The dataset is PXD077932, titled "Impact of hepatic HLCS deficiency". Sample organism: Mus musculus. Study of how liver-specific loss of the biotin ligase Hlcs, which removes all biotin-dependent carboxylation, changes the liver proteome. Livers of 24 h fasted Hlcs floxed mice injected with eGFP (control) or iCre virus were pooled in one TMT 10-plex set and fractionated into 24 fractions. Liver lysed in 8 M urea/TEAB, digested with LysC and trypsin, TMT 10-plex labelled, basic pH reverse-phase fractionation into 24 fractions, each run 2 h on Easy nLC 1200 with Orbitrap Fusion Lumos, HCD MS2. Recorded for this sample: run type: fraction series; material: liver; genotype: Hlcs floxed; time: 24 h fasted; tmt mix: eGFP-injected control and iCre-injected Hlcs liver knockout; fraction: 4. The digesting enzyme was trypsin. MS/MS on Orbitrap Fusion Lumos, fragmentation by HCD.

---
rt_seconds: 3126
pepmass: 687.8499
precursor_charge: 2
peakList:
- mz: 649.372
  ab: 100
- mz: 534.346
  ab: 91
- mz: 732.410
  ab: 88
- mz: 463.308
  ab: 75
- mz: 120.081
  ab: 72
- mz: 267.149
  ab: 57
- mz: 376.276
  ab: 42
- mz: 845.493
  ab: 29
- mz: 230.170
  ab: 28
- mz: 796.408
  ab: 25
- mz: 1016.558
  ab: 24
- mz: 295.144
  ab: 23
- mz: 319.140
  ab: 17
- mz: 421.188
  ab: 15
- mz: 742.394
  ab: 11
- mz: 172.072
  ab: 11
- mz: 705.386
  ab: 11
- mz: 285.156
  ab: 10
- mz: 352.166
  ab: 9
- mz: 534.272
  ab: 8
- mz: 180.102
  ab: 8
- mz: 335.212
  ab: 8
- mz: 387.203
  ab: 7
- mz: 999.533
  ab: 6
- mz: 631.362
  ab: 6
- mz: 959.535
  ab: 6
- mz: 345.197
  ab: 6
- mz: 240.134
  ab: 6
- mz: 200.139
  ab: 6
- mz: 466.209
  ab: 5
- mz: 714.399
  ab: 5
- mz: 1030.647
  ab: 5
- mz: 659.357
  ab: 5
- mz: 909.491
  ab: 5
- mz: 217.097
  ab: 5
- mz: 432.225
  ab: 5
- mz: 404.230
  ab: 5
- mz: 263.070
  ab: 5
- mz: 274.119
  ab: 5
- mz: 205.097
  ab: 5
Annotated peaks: 376.276 (y1) | 463.308 (y2) | 534.346 (y3) | 649.372 (y4) | 796.408 (y5) | 909.491 (y6) | 295.144 (b2) | 352.166 (b3) | 466.209 (b4) | 631.362 (y4-H2O) | 732.410 (y5-CH4SO) | 845.493 (y6-CH4SO) | 959.535 (y7-CH4SO) | 1016.558 (y8-CH4SO) | 267.149 (a2) | 172.072 (internal-GN) | 205.097 (internal-FG) | 263.070 (internal-M[Oxidation]D) | 285.156 (internal-GNL) | 319.140 (internal-FGN) | 432.225 (internal-FGNL) | 120.081 (imm F) | 230.170 (intact tag)
Likeliest peptide: FFGNLM[Oxidation]DASK[TMT6plex] 99%
Formula: C59[13C]4H96N13[15N]O18S
Precursor error: +0.0 ppm
Bonds covered: 8 of 9
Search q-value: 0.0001
Source protein: Phosphoglucomutase-1 (Pgm1, Q9D0F9)
Protein positions: 361-370
Taxon: Mus musculus